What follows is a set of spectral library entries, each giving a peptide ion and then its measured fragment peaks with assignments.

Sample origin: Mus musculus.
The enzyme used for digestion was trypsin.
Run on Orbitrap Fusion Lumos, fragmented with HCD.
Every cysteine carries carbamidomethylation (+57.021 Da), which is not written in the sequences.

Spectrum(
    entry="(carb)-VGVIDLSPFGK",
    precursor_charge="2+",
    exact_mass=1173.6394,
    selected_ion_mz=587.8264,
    masses=[143.081,178.259,178.277,200.103,270.774,271.176,299.171,384.928,448.258,535.297,763.397,776.085,876.486,1032.579],
    heights=[215,864,343,681,170,333,546,167,635,194,474,219,1000,241],
    annotation=["b1","","","b2","","a3","b3","","y4","y5","y7","","y8","y10"]
)
Estimated confidence: highly likely